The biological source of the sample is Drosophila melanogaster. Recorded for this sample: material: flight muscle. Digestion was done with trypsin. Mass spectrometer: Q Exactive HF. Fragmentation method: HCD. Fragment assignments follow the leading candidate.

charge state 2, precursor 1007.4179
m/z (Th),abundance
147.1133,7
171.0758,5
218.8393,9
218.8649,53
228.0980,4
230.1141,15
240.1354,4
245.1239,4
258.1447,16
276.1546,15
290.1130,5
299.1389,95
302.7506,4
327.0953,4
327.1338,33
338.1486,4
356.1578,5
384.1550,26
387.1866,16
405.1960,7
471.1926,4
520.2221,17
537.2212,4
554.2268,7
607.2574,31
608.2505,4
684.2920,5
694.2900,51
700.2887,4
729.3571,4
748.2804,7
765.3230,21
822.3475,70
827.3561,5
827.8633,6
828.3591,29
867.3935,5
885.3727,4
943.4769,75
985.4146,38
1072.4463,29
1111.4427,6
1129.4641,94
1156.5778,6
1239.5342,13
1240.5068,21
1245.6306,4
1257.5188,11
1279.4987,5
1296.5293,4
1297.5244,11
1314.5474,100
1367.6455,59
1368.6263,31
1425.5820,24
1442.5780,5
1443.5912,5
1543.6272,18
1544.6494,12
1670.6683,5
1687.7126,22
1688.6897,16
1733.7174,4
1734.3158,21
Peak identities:
y1	147.1133
y2	276.1546
y3	405.1960
y4	520.2221
y5	607.2574
y6	694.2900
y7	765.3230
y8	822.3475
y9	985.4146
y10	1072.4463
y11	1129.4641
y12	1257.5188
y13	1314.5474
y14	1442.5780
y15	1543.6272
y17	1687.7126
b2	327.1338
b3	384.1550
b4	471.1926
b6	700.2887
b8	885.3727
y2-18	258.1447
y3-18	387.1866
y11-18	1111.4427
y12-18	1239.5342
y12-17	1240.5068
y13-18	1296.5293
y13-17	1297.5244
y14-17	1425.5820
y17-17	1670.6683
b5-18	554.2268
a2	299.1389
a3	356.1578
int(TQ)	230.1141
y14+i	1443.5912
Candidate peptides:
1) YYGSTQGQGSYGASSDEEK [0.99]
Modifications: none
Chemical formula: C84H120N22O36
Calculated monoisotopic mass: 2012.8236 Da
Bonds covered: 17 of 18
Protein match: Ryanodine receptor (RyR, Q24498)
Position in protein: 2748-2766
Protein's organism: Drosophila melanogaster
Neutral mass: 2012.821 Da
Residues the ladder does not order: none